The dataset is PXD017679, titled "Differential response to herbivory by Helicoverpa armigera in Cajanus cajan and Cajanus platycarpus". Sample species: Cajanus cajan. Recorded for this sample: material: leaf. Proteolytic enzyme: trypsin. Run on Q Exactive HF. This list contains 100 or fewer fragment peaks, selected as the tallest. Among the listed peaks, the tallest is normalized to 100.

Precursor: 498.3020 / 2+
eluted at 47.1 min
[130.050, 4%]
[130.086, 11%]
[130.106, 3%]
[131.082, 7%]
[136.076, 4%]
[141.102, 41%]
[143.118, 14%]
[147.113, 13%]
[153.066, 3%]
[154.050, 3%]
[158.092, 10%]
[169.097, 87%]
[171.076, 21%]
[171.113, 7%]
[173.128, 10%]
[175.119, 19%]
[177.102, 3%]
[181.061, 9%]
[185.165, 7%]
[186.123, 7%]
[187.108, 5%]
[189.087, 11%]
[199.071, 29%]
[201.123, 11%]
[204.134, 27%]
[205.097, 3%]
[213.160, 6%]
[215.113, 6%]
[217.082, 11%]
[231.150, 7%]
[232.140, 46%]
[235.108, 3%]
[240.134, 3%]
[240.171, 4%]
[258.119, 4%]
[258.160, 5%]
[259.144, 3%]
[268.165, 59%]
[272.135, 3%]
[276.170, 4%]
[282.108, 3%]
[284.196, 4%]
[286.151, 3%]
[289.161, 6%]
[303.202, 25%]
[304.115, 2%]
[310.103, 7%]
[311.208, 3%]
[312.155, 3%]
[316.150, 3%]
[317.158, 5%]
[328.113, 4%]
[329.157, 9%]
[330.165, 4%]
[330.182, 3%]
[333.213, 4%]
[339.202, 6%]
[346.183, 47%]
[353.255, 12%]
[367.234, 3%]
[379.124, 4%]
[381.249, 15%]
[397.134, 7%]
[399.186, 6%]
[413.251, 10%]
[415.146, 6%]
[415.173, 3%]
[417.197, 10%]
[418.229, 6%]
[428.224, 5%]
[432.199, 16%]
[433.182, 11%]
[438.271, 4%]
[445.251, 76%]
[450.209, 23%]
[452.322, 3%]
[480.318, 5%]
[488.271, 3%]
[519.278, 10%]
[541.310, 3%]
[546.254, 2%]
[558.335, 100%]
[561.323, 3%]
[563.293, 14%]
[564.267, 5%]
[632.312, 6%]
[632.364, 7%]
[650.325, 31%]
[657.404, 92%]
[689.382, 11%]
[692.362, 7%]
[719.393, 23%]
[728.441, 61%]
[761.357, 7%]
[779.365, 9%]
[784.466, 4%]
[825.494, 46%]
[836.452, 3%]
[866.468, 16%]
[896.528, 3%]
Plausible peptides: {"VAPAVIVGGGR": "99%"}
Mods: none; Formula: C44H78N14O12; Precursor mass error: -2.9 ppm; Matched intensity: 59%; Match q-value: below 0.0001; Protein match: Uncharacterized protein (KK1_034150, A0A151RPD6); Residues: 13-23; Taxon: Cajanus cajan; Observed mass: 994.589 Da; Order not shown by the fragments: none
Matched peaks: internal AP-CO 141.102 | a2 143.118 | y1-NH3 158.092 | internal AP 169.097 | b2 171.113 | y1 175.119 | internal VI-CO 185.165 | internal VI 213.160 | y2-NH3 215.113 | y2 232.140 | internal APA 240.134 | a3 240.171 | b3 268.165 | y3-NH3 272.135 | internal AVI 284.196 | y3 289.161 | a4 311.208 | y4-NH3 329.157 | b4 339.202 | y4 346.183 | internal PAVI 381.249 | y9^2 413.251 | y5-NH3 428.224 | b5 438.271 | y5 445.251 | internal PAVIV 480.318 | y6-NH3 541.310 | y6 558.335 | y7 657.404 | y8 728.441 | y9 825.494 | y10 896.528